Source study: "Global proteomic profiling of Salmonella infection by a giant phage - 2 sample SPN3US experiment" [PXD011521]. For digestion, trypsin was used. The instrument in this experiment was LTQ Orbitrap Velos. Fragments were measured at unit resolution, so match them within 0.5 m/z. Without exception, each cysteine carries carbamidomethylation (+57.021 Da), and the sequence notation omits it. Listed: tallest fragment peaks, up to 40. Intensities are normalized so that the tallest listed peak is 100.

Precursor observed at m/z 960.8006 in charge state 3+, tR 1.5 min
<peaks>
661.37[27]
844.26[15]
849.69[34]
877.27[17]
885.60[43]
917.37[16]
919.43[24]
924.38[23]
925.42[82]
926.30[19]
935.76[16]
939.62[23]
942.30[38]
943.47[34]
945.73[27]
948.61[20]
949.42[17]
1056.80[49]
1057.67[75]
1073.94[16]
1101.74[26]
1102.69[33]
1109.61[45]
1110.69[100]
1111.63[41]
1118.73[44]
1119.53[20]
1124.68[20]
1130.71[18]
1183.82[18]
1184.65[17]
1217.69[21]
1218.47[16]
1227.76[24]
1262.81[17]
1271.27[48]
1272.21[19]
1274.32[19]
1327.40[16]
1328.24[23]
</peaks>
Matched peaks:
mz,ion
877.27,y7
945.73,y17²⁺
1110.69,y20²⁺
1227.76,y22²⁺
1271.27,y23²⁺
885.60,y24³⁺
661.37,b6
924.38,b17²⁺
1101.74,y20-H2O²⁺
1118.73,b21-H2O²⁺
1262.81,b12 or y23-NH3²⁺
Match: ILLSSM(ox)P(ox)GCAVTEVEIDGVLHEYSTK (confidence 35%)
Precursor neutral mass: 2879.380 Da